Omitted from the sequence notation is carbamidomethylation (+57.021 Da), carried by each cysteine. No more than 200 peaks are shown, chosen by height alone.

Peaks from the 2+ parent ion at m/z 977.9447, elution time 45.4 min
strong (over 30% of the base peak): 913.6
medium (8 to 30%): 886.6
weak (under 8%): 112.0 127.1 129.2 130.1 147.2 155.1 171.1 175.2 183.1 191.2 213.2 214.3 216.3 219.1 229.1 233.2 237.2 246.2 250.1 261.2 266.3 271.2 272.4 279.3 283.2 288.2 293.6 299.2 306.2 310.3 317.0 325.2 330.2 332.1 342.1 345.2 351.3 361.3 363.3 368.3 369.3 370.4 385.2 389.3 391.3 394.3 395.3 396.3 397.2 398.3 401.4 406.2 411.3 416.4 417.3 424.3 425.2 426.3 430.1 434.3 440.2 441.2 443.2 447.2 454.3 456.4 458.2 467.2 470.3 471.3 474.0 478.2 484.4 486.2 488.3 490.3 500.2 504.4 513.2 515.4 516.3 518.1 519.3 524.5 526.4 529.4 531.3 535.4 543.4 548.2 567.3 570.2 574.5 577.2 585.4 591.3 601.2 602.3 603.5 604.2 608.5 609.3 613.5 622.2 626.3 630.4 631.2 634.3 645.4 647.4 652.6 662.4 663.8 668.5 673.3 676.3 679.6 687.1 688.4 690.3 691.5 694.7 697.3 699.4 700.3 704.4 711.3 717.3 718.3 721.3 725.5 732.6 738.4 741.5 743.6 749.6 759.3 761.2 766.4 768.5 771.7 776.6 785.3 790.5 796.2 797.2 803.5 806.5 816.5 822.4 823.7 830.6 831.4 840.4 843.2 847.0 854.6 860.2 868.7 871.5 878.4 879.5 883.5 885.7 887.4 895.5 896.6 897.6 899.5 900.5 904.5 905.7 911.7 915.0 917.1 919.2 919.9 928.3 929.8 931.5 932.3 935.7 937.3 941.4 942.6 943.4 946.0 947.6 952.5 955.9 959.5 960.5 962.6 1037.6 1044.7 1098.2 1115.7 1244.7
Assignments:
913.6	y(7)-18
Candidate: M(+15.99)ASGANYEAIDKNYTYK
Assignment confidence: 45%
Other contenders: M(+15.99)ASGANYEALDKNYTYK (45%)
The I/L forms fit the peaks equally well.

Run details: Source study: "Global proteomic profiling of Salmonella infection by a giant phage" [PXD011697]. Proteins were subjected to digestion with trypsin. MS/MS acquired on Orbitrap Fusion Lumos. Fragment tolerance: 0.5 m/z.